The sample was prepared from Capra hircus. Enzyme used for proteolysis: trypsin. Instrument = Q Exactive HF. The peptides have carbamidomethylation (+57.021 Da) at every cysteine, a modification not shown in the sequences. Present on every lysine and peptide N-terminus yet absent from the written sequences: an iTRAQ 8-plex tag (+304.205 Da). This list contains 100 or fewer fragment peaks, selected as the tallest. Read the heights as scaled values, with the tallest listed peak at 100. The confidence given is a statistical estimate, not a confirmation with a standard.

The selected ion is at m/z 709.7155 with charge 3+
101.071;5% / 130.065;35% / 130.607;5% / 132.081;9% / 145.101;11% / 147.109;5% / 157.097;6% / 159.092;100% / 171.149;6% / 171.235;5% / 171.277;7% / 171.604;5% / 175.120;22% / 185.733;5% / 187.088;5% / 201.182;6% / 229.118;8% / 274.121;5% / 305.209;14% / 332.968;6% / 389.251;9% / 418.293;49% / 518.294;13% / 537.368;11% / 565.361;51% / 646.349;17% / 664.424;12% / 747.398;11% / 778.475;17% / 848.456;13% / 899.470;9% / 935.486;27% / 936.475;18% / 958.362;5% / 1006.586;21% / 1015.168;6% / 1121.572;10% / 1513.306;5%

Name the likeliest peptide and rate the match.
LFVGGLDWSTTQETLR (very strong, 99%)

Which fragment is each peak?
immonium Q	101.071
int. VG	157.097
immonium W	159.092
y1	175.120
int. LD	229.118
y3	389.251
b1	418.293
y4	518.294
a2	537.368
b2	565.361
y5	646.349
b3	664.424
y6	747.398
b5	778.475
y7	848.456
y8	935.486
b7	1006.586
y9	1121.572

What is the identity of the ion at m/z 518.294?
Identity of m/z 518.294: y4 - the last 4 residues (ETLR), charge 1+.

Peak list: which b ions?
b1, b2, b3, b5 and b7.

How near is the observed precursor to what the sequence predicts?
The theoretical m/z is 709.7178, which gives an error of -3.2 ppm.

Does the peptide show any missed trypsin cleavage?
No missed cleavages.